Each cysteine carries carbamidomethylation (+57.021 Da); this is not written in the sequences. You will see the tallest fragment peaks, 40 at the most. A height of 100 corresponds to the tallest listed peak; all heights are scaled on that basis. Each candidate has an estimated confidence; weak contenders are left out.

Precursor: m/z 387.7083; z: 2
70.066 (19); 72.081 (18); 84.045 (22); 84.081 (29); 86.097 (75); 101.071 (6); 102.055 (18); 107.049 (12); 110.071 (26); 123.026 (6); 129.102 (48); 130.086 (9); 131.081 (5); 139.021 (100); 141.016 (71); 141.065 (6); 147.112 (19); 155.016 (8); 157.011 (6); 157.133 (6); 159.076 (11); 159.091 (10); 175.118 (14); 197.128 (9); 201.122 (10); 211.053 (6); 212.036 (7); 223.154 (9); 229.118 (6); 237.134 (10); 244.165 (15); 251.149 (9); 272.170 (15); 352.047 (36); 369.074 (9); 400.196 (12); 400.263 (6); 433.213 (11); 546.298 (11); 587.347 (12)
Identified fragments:
| m/z | ion |
|---|---|
| 86.097 | imm. L/I |
| 175.118 | y1+ |
| 546.298 | y6+ |
| 433.213 | y5+ |
| 201.122 | a2+ |
| 229.118 | b2+ |
Suggested sequence: LDLGSGGR
Conf.: fairly high, 90%
Calculated monoisotopic mass: 773.4032 Da | Error: -1.4 ppm | Bond coverage: 3 of 7 | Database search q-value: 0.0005 | Stretches of unproven order: L1-D2, G4-G7

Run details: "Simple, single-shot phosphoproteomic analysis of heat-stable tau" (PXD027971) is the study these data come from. Species listed for the study: Macaca mulatta and Rattus norvegicus. Experimental condition: material: dorsolateral prefrontal cortex; time: 28.6 years of age; age group: aged; extract: heat-stable fraction, total lysate (unenriched). Digest: trypsin. Measurements were performed with Q Exactive as the instrument.